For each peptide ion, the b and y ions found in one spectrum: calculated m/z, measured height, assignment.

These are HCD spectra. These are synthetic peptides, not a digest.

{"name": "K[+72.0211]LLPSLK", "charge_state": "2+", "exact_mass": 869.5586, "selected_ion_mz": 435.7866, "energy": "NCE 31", "peaks": [[147.113, 46.3, "y_1"], [260.197, 13.7, "y_2"], [314.207, 66.8, "b_2"], [347.229, 11.8, "y_3"], [427.292, 46.4, "b_3"], [444.282, 95.9, "y_4"], [524.344, 4.2, "b_4"], [557.366, 100.0, "y_5"], [611.376, 6.9, "b_5"], [670.450, 31.6, "y_6"], [724.460, 2.2, "b_6"]]}

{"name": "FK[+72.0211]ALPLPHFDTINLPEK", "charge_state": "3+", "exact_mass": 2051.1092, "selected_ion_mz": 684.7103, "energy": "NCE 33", "peaks": [[147.113, 26.7, "y_1"], [276.155, 4.4, "y_2"], [348.192, 65.9, "b_2"], [373.208, 81.5, "y_3"], [419.229, 65.3, "b_3"], [486.292, 12.1, "y_4"], [532.313, 13.2, "b_4"], [600.335, 9.1, "y_5"], [607.314, 30.9, "y_10++"], [629.366, 4.0, "b_5"], [655.841, 100.0, "y_11++"], [712.383, 19.9, "y_12++"], [742.450, 11.2, "b_6"], [760.909, 49.3, "y_13++"], [814.467, 19.5, "y_7"], [817.451, 14.2, "y_14++"], [852.970, 14.5, "y_15++"], [929.494, 26.4, "y_8"], [953.028, 5.9, "y_16++"], [1076.562, 48.2, "y_9"], [1213.621, 16.8, "y_10"], [1310.674, 57.4, "y_11"], [1423.758, 7.3, "y_12"], [1520.811, 8.4, "y_13"]]}

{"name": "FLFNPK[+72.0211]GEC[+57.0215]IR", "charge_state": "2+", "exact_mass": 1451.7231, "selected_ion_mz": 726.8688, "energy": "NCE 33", "peaks": [[175.119, 48.5, "y_1"], [261.160, 100.0, "b_2"], [288.203, 12.7, "y_2"], [408.228, 7.3, "b_3"]]}

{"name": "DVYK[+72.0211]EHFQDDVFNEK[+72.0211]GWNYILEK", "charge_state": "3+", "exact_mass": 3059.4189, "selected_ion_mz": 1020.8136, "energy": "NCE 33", "peaks": [[147.113, 30.0, "y_1"], [215.103, 15.5, "b_2"], [276.155, 33.2, "y_2"], [389.239, 68.1, "y_3"], [502.324, 27.8, "y_4"], [578.282, 8.8, "b_4"], [611.827, 5.1, "y_9++"], [617.772, 4.9, "b_9++"], [665.387, 16.7, "y_5"], [675.286, 15.6, "b_10++"], [707.325, 3.8, "b_5"], [779.430, 35.3, "y_6"], [844.384, 26.9, "b_6"], [919.897, 8.9, "b_14++"], [965.509, 24.6, "y_7"], [991.452, 25.0, "b_7"], [1022.531, 100.0, "y_8"], [1119.510, 22.8, "b_8"], [1222.647, 27.7, "y_9"], [1234.537, 22.6, "b_9"], [1349.564, 77.1, "b_10"], [1448.633, 43.9, "b_11"], [1465.732, 14.7, "y_11"], [1595.701, 20.9, "b_12"], [1612.801, 7.0, "y_12"], [1709.744, 7.6, "b_13"], [1838.787, 13.4, "b_14"]]}

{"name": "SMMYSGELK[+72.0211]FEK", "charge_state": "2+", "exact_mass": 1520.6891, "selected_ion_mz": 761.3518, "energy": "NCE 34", "peaks": [[147.113, 44.9, "y_1"], [219.080, 100.0, "b_2"], [276.155, 10.4, "y_2"], [350.120, 27.2, "b_3"], [423.224, 28.6, "y_3"], [623.340, 27.7, "y_4"], [736.424, 16.3, "y_5"], [865.467, 6.0, "y_6"], [922.488, 30.4, "y_7"], [1009.520, 62.9, "y_8"], [1172.583, 40.1, "y_9"], [1303.624, 36.5, "y_10"]]}